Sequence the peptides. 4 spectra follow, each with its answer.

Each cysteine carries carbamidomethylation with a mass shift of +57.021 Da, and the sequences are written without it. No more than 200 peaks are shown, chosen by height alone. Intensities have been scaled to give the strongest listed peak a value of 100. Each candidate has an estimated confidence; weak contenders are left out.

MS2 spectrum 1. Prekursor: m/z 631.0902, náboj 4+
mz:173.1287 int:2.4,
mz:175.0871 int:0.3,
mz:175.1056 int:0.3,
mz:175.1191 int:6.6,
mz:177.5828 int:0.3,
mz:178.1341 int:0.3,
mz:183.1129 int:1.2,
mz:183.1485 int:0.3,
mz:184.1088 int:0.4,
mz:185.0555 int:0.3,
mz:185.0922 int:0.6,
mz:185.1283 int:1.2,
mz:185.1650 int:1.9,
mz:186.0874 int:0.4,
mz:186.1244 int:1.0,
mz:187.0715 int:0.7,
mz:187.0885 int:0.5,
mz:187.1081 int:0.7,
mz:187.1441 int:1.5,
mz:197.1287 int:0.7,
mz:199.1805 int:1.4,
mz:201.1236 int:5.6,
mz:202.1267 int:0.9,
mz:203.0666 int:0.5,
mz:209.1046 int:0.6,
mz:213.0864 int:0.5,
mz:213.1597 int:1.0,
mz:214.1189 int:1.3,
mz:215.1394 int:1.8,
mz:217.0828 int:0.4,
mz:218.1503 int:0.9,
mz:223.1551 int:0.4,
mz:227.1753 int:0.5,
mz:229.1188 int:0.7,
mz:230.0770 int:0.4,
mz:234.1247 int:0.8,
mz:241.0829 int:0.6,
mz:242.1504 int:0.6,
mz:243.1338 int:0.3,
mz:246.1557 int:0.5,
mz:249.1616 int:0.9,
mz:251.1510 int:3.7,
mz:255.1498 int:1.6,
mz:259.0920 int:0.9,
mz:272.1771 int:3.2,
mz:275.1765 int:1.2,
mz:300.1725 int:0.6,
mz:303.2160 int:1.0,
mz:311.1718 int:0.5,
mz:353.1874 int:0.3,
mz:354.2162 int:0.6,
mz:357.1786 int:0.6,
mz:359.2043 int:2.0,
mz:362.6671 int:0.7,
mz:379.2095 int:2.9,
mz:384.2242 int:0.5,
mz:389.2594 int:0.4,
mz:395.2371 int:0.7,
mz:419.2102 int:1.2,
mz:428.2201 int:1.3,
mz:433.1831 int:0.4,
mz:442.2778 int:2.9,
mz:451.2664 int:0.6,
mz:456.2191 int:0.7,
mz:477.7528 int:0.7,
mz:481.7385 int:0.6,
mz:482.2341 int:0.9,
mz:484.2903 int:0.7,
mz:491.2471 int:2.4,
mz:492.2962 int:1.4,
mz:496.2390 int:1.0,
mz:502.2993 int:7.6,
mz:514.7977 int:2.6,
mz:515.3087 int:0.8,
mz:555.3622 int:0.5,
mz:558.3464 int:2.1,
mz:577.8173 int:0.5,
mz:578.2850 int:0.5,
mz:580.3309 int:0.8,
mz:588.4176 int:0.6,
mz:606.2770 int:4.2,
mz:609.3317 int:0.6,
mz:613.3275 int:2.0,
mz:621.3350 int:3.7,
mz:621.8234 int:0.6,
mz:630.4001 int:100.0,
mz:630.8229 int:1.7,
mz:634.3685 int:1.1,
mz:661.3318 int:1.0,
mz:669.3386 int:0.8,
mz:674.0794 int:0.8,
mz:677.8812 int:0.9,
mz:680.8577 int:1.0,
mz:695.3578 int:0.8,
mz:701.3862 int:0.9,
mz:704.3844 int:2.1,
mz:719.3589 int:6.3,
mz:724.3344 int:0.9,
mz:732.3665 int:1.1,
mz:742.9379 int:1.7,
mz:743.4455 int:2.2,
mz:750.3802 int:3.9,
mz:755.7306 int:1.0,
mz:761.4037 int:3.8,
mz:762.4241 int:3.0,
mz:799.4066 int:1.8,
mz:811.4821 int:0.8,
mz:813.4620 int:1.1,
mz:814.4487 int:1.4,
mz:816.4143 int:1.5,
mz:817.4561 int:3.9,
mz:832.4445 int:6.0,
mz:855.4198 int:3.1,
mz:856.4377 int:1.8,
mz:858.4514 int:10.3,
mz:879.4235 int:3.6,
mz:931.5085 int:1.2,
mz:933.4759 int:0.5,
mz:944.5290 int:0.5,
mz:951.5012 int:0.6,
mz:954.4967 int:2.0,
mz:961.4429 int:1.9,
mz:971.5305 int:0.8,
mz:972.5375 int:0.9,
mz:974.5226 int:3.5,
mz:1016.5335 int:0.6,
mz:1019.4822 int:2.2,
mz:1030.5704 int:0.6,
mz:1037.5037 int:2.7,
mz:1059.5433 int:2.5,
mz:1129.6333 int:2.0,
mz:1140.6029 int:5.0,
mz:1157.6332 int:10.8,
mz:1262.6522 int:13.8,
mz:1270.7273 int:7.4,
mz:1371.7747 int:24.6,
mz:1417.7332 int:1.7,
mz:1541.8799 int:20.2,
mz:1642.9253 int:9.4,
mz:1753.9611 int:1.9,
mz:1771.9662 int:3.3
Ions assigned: y1 175.1191, y4 558.3464, y8^2 514.7977, y9 1157.6332, y10 1270.7273, y11 1371.7747, y12^2 742.9379, y13 1541.8799, y14 1642.9253, y15 1771.9662, b2 251.1510, b3 379.2095, b4 492.2962, b5 621.3350, b5^2 311.1718, b6 750.3802, b7 879.4235, b9 1037.5037, y9-NH3 1140.6029, y11-NH3^2 677.8812, y14-NH3^2 813.4620, y15-H2O 1753.9611, b6-H2O 732.3665, b8-H2O^2 481.7385, b9-H2O 1019.4822, a2 223.1551, internal LT-CO 187.1441, internal LT-H2O 197.1287, internal DI-CO 201.1236, internal LT 215.1394, internal DI 229.1188, internal EE-H2O 241.0829, internal QI 242.1504, internal IE 243.1338, internal EE 259.0920, internal EQV 357.1786, internal DI-CO iso1 202.1267, y12^2 iso1 743.4455
Suggested sequence: LHQIEEETGLTIEQVKDINRR
Est. probability: 0.99

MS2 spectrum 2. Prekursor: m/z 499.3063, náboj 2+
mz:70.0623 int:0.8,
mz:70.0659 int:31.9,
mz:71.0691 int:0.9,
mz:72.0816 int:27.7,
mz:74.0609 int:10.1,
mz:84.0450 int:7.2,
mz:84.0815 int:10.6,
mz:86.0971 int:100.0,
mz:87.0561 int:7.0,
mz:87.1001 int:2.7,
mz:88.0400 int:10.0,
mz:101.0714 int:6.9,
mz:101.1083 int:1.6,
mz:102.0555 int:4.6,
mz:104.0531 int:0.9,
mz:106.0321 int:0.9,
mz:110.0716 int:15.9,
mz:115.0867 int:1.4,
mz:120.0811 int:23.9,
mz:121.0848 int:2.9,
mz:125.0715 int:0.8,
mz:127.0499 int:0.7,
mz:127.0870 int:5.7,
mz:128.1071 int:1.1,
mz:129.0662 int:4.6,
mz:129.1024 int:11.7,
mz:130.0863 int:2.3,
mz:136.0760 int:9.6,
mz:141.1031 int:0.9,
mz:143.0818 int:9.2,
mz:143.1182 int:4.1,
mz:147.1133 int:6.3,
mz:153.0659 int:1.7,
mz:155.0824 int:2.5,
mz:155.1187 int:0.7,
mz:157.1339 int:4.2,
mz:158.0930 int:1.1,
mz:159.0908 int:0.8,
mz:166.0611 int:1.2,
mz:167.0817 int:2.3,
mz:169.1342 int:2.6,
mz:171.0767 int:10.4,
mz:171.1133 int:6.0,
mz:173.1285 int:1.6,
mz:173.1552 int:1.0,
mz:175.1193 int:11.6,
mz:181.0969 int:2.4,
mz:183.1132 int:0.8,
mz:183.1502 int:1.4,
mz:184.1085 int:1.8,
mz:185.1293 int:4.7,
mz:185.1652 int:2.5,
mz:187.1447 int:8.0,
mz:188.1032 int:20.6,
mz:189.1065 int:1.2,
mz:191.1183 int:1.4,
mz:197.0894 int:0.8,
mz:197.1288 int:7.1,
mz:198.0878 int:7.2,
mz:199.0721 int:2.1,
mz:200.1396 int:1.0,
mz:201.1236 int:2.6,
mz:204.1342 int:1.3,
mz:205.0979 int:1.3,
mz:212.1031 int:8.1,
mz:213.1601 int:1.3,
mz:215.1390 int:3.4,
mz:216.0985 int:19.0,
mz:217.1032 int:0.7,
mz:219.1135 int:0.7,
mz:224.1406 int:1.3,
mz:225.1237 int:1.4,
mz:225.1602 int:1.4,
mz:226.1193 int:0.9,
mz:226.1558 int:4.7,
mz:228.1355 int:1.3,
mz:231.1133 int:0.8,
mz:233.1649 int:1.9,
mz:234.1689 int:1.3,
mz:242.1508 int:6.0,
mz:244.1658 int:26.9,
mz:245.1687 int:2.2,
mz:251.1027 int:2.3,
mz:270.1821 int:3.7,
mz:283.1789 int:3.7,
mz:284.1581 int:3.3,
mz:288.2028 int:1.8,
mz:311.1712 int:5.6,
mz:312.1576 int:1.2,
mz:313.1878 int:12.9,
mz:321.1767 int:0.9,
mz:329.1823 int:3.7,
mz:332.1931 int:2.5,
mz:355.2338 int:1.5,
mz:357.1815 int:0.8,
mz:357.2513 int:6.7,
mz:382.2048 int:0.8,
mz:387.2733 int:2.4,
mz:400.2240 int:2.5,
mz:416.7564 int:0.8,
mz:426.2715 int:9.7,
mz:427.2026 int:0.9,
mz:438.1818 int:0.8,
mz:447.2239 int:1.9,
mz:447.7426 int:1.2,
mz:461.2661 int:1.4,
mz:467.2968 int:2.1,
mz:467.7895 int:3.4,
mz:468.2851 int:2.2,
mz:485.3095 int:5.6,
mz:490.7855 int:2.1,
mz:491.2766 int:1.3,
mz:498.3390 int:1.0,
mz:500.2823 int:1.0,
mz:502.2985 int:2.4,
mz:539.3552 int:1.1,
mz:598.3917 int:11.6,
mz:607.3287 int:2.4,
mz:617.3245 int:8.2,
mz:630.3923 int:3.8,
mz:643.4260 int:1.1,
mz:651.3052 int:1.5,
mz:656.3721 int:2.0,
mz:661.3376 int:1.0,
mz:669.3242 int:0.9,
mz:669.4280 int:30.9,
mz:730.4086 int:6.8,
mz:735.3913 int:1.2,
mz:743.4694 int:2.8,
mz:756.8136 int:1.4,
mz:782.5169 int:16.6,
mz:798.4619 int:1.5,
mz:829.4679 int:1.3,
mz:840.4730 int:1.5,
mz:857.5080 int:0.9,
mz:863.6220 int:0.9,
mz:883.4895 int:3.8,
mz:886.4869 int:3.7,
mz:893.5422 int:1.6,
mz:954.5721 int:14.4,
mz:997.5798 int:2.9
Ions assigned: y1 147.1133, y2 244.1658, y3 357.2513, y4 485.3095, y5 598.3917, y6 669.4280, y7 782.5169, b2 216.0985, b3 329.1823, b4 400.2240, y1-H2O 129.1024, y1-NH3 130.0863, y2-H2O 226.1558, y4-H2O 467.2968, y4-NH3 468.2851, b2-H2O 198.0878, b2-NH3 199.0721, b3-H2O 311.1712, b3-NH3 312.1576, b4-H2O 382.2048, a1 87.0561, a2 188.1032, internal LA-CO 157.1339, internal LA 185.1293, internal TL-CO 187.1447, internal TL-H2O 197.1288, internal TL 215.1390, internal IQ 242.1508, internal AIQ 313.1878, internal IQL 355.2338, internal LAIQ 426.2715, imm P 70.0659, imm T 74.0609, imm Q-NH3 84.0450, imm K-NH3 84.0815, imm L/I 86.0971, imm Q 101.0714, imm K 101.1083, imm P iso1 71.0691, imm L/I iso1 87.1001, a2 iso1 189.1065, b2 iso1 217.1032, y2 iso1 245.1687
Suggested sequence: NTLAIQLPK
Est. probability: 0.99

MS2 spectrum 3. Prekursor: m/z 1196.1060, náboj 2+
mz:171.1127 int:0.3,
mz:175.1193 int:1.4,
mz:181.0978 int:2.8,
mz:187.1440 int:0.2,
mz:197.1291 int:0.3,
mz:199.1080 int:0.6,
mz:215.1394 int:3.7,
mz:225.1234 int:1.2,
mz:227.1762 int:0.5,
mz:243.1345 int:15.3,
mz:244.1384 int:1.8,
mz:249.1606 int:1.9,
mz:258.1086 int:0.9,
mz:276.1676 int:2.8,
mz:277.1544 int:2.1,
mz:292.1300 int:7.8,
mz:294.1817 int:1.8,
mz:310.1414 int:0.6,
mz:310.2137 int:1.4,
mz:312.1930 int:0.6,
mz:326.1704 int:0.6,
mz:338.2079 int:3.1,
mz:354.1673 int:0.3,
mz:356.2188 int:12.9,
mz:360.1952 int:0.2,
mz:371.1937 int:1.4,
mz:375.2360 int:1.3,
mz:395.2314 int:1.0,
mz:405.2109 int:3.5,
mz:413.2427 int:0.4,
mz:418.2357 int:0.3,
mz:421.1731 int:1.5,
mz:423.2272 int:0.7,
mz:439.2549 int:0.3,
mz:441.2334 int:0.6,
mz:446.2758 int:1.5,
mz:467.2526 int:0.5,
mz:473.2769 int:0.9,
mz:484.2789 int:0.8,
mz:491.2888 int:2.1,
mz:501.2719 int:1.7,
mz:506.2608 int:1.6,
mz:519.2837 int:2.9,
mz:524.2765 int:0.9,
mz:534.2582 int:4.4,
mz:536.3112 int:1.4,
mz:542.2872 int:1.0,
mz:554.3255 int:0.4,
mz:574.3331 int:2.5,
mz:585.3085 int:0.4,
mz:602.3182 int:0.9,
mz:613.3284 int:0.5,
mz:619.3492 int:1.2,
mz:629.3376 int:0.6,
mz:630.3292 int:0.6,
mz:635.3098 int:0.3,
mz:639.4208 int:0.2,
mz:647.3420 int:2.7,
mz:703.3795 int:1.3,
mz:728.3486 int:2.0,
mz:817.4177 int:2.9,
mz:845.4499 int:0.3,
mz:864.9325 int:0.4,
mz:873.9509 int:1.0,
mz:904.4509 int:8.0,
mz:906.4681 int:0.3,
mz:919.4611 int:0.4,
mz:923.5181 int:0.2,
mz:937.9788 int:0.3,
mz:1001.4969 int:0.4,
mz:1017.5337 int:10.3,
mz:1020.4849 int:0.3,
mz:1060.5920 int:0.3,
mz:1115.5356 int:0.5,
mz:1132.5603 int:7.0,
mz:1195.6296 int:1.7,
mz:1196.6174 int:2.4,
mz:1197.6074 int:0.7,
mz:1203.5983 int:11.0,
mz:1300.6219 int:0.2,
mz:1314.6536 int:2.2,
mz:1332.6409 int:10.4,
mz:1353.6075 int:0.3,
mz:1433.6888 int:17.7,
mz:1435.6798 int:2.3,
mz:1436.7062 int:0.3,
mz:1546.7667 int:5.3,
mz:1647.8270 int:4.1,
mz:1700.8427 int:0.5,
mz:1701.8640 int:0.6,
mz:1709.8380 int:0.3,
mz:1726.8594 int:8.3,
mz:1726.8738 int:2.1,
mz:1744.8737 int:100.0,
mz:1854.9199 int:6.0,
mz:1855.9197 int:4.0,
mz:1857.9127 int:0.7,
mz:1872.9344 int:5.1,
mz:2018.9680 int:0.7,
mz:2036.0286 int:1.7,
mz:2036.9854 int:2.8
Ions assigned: y1 175.1193, y2 276.1676, y3 375.2360, y4 446.2758, y5 574.3331, y6 703.3795, y7 817.4177, y8 904.4509, y9 1017.5337, y10 1132.5603, y11 1203.5983, y12 1332.6409, y13 1433.6888, y14 1546.7667, y15 1647.8270, y16 1744.8737, y17 1872.9344, b2 243.1345, b3 356.2188, b4 519.2837, b5 647.3420, b7 845.4499, y10-NH3 1115.5356, y16-H2O 1726.8594, y17-H2O 1854.9199, y18-NH3 2018.9680, b2-H2O 225.1234, b3-H2O 338.2079, b4-H2O 501.2719, a2 215.1394, a4 491.2888, a5 619.3492, internal AV 171.1127, internal PT-H2O 181.0978, internal PT 199.1080, internal LI 227.1762, internal IY-CO 249.1606, internal EQ 258.1086, internal IY 277.1544, internal YQ 292.1300, internal PTL-H2O 294.1817, internal PTL 312.1930, internal IYQ 405.2109, internal PTLT 413.2427, internal PTLTE 542.2872, b2 iso1 244.1384, y17-H2O iso1 1855.9197
Suggested sequence: ELIYQPTLTEADLSNEQAVTR
Est. probability: 0.99

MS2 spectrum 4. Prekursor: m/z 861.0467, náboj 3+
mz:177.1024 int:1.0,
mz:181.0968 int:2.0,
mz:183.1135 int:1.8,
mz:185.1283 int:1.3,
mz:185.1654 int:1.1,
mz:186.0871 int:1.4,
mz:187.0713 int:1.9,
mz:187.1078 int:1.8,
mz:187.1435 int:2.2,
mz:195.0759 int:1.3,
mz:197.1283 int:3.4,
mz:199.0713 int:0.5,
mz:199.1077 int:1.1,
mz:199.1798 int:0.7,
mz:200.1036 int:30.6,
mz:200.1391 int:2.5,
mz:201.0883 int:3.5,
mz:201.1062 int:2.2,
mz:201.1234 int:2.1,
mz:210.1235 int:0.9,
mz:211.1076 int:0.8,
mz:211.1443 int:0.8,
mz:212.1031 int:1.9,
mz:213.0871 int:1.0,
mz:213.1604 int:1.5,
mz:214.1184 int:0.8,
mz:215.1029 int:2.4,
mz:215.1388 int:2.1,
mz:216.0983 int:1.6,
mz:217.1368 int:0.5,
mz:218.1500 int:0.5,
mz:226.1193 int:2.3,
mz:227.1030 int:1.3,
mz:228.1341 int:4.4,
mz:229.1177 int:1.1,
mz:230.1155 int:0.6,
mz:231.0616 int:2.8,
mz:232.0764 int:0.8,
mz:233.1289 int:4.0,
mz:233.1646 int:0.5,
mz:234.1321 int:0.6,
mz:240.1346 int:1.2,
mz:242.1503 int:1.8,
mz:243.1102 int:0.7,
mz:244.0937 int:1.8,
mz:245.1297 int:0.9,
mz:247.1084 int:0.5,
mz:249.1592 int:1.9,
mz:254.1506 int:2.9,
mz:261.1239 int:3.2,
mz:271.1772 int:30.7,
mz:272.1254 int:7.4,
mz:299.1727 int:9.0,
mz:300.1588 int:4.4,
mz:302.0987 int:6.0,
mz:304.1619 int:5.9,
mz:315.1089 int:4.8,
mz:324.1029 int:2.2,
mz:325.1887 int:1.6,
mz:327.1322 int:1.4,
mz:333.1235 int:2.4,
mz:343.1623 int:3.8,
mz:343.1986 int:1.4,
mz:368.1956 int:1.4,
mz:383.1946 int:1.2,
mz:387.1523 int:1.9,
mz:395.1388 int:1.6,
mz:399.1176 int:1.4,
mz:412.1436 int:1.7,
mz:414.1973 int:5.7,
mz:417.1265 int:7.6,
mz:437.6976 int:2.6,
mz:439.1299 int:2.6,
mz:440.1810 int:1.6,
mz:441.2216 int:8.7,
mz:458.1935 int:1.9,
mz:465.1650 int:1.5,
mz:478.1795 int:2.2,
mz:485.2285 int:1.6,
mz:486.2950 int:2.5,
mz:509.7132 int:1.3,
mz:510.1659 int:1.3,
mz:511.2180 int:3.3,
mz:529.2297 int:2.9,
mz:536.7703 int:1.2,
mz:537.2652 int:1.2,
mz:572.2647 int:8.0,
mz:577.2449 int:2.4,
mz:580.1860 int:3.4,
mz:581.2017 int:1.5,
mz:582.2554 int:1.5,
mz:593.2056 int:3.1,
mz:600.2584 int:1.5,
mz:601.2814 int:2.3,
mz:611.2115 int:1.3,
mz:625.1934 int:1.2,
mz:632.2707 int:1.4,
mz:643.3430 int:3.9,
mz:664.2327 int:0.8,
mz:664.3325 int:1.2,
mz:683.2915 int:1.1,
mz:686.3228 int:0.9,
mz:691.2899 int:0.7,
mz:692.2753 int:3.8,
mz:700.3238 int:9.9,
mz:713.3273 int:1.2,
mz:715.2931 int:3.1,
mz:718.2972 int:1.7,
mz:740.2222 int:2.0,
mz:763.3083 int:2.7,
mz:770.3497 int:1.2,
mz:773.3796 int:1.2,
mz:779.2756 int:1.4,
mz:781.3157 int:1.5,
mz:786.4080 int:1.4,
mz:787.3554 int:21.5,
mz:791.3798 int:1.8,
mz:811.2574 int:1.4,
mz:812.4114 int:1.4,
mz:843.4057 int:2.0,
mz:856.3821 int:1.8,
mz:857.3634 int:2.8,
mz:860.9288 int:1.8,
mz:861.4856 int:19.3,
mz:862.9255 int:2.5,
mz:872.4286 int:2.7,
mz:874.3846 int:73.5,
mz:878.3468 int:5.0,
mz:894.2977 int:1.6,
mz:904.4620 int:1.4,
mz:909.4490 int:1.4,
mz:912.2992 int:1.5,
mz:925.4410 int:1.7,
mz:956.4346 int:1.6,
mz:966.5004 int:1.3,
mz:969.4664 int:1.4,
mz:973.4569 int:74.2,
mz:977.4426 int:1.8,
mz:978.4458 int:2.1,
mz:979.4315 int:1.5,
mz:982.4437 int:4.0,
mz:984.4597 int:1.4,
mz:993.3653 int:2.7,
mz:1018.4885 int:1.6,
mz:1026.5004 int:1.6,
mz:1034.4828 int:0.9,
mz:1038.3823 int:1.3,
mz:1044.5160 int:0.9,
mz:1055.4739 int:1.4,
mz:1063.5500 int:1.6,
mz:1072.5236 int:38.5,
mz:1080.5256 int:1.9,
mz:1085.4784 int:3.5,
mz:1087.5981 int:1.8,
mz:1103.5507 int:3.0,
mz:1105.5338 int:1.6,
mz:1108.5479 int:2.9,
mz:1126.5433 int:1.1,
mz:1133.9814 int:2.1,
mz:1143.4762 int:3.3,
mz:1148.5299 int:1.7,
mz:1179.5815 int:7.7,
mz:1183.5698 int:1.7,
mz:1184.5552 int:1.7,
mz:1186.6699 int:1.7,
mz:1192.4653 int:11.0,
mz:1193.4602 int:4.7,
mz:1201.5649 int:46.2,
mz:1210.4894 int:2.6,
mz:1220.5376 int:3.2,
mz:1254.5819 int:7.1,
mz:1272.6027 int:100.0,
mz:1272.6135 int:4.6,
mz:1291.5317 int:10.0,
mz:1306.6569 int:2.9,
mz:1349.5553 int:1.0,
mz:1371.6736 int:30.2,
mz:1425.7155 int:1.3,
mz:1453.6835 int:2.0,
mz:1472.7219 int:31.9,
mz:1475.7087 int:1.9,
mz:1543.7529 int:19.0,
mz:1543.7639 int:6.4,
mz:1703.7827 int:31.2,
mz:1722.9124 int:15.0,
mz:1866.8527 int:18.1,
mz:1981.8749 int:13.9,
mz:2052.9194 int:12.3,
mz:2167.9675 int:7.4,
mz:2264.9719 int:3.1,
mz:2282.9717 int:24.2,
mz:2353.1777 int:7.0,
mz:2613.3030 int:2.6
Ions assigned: y2 304.1619, y3 441.2216, y4 572.2647, y5 700.3238, y6 787.3554, y7 874.3846, y7^2 437.6976, y8 973.4569, y9 1072.5236, y9^2 536.7703, y10 1201.5649, y10^2 601.2814, y11 1272.6027, y12 1371.6736, y13 1472.7219, y14 1543.7529, y15 1703.7827, y16 1866.8527, y17 1981.8749, y18 2052.9194, y19 2167.9675, y20 2282.9717, b3 200.1036, b4 299.1727, b5 414.1973, b6 529.2297, b7 600.2584, b8 715.2931, b9 878.3468, b10 1038.3823, y5-NH3 683.2915, y7-H2O 856.3821, y7-NH3 857.3634, y8-NH3 956.4346, y10-H2O 1183.5698, y10-NH3 1184.5552, y11-H2O 1254.5819, y17-H2O^2 982.4437, y20-H2O 2264.9719, b6-H2O 511.2180, b7-H2O 582.2554, b12-H2O 1192.4653, b13-H2O 1291.5317, a4 271.1772, internal TV-H2O 183.1135, internal DA 187.0713, internal VS 187.1078, internal AE 201.0883, internal TV 201.1234, internal EV-H2O 211.1076, internal VD 215.1029, internal SQ 216.0983, internal AGV 228.1341, internal EV 229.1177, internal DD 231.0616, internal CA 232.0764, internal GVD 272.1254, internal VAE 300.1588, internal DDA 302.0987, internal YC 324.1029, internal CAT 333.1235, internal AGVD 343.1623, internal ATVA 343.1986, internal GVDD 387.1523, internal YCA 395.1388, internal DDAD 417.1265, internal DYC 439.1299, internal DADY 465.1650, internal ADYC 510.1659, b3 iso1 201.1062, b12-H2O iso1 1193.4602
Suggested sequence: AAGVDDADYCATVAEVVSSQMHER
Est. probability: 0.99

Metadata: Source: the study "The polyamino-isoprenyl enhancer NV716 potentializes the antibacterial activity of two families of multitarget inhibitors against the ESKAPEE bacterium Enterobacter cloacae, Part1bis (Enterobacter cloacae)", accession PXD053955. Sample origin: Enterobacter cloacae. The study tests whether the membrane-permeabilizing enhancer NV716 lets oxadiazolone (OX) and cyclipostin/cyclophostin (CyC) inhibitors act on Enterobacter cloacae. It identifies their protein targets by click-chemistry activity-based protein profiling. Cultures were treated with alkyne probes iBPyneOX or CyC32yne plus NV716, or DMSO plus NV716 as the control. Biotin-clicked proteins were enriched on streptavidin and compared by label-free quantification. Protease used: trypsin. Source instrument: Q Exactive Plus. Fragment peaks have been charge-reduced to 1+ wherever their charge could be determined.